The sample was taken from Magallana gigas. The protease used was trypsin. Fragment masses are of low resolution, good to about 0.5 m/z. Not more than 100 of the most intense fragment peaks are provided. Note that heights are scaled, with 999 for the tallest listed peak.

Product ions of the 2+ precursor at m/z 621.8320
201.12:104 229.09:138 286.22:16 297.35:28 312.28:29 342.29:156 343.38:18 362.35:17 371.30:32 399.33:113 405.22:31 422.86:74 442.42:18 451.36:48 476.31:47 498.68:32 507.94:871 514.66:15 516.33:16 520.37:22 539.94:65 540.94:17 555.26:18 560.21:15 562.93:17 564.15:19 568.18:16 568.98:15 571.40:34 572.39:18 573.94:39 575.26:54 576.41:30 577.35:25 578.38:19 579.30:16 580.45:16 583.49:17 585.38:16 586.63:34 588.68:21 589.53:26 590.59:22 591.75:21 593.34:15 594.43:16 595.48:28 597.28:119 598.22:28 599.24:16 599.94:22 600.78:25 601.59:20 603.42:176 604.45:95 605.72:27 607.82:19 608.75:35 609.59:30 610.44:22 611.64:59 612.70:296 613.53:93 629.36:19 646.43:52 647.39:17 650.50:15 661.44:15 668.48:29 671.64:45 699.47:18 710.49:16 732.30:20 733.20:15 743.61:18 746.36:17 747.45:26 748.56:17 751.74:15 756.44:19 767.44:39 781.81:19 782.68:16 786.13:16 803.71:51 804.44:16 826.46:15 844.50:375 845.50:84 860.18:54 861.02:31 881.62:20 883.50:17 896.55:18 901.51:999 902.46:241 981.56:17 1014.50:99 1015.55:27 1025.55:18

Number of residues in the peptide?
12 residues long.

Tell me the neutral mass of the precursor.
1241.649 Da, which is the difference m/z − 1.00728 multiplied by 2.

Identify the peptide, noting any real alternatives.
1) DLIGPTAVEEAK (99%)

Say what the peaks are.
a2 or y2-NH3 = 201.12, b2 = 229.09, b3 = 342.29, a4 = 371.30, b4 = 399.33, y4 = 476.31, y10^2 = 507.94, y5 = 575.26, b6 = 597.28, b6 isotope = 598.22, parent-H2O^2 = 612.70, y6 = 646.43, y6 isotope = 647.39, b7 = 668.48, y7 = 747.45, b8 = 767.44, y8 = 844.50, y8 isotope = 845.50, y9 = 901.51, y9 isotope = 902.46, y10 = 1014.50, y10 isotope = 1015.55

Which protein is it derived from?
Thioredoxin domain-containing protein 3-like protein (CGI_10014958, K1QZ84), residues 247 to 258 (other genes whose proteins hold it: 6).

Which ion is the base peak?
Ion y9 is the peak at m/z 901.51: the last 9 residues (GPTAVEEAK), charge 1+.

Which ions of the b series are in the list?
b2, b3, b4, b6, b7 and b8.

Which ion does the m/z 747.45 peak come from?
Ion y7 is the peak at m/z 747.45: the last 7 residues (TAVEEAK), charge 1+.